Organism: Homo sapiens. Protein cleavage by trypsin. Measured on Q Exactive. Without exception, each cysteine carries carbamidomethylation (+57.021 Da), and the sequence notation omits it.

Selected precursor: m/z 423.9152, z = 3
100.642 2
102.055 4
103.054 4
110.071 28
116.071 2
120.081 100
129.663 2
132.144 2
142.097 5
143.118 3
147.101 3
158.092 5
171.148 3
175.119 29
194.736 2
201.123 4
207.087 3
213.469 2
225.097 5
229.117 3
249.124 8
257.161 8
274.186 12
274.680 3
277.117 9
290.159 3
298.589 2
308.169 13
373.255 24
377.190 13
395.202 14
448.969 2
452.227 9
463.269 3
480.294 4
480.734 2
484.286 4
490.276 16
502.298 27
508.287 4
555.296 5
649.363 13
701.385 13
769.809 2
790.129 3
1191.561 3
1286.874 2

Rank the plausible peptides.
GLHSLIFEVVR
Est. probability: 0.99

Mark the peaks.
immonium E (102.06) | immonium H (110.07) | immonium F (120.08) | a2 (143.12) | y1-NH3 (158.09) | y1 (175.12) | internal-SL (201.12) | internal-HS-H2O (207.09) | internal-HS (225.10) | internal-EV (229.12) | internal-FE-CO (249.12) | y2-NH3 (257.16) | y2 (274.19) | internal-FE (277.12) | b3-H2O (290.16) | b3 (308.17) | y3 (373.26) | b4-H2O (377.19) | b4 (395.20) | a5 (480.29) | y4-H2O (484.29) | b5-H2O (490.28) | y4 (502.30) | b5 (508.29) | y5 (649.36)

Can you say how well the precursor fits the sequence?
Theoretical m/z 423.9153; mass error -0.3 ppm.

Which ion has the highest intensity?
m/z 120.081 corresponds to immonium F, i.e. the immonium ion of phenylalanine.